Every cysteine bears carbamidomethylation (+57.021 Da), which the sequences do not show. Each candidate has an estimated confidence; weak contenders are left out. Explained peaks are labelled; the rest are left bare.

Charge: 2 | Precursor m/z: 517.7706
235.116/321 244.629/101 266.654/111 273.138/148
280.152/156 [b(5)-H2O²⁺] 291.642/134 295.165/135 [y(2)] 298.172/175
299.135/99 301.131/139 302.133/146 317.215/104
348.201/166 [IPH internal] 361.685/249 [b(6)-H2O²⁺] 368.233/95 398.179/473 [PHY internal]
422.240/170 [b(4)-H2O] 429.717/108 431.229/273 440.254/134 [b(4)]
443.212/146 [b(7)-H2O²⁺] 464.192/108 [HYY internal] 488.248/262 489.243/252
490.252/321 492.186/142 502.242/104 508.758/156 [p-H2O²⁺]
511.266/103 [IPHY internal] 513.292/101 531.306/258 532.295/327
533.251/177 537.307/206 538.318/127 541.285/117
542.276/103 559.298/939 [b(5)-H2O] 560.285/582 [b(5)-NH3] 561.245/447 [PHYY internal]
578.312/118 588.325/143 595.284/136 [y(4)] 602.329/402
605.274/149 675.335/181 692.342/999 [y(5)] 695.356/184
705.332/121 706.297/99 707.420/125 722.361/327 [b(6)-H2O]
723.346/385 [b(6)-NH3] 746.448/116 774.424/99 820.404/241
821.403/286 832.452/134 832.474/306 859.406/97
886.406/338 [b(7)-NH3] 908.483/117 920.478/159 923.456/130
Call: QTIPHYYL
Confidence in the match: 40%

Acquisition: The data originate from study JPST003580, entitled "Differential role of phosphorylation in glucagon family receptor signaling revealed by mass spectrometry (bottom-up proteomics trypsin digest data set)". This sample is of Homo sapiens origin. Conditions of this sample: strain: FreeStyle 293-F; material: cells; treatment: vehicle (DMSO); time: 10 min. Proteolysis: trypsin.